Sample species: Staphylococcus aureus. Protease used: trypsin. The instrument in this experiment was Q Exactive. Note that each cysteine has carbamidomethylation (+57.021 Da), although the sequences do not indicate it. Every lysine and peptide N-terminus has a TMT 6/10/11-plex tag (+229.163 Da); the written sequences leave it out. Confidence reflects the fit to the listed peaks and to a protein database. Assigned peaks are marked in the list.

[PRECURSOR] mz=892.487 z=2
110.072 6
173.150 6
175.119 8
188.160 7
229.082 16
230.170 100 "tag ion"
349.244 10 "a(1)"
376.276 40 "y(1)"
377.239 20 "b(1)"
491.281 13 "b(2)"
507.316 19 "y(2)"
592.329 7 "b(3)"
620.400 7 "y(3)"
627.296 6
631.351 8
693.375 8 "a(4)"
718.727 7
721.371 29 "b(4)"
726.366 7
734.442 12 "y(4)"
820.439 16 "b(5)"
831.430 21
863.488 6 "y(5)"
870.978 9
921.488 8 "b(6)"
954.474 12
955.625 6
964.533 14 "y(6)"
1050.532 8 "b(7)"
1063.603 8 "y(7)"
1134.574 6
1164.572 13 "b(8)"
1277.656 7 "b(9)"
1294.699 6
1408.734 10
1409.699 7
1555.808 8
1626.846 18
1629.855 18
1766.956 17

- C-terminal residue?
  Lysine, K.

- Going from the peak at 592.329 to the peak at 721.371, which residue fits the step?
  Gap 129.042: glutamate (E), residue mass 129.043.

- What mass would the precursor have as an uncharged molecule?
  Subtract 1.00728 from the m/z and multiply the result by 2: 1782.959 Da.

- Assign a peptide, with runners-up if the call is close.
  FNTEVTENLMK, 99%

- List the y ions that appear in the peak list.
  y1, y2, y3, y4, y5, y6 and y7.

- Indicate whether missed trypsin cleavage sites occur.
  Zero.

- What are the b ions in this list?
  b1, b2, b3, b4, b5, b6, b7, b8 and b9.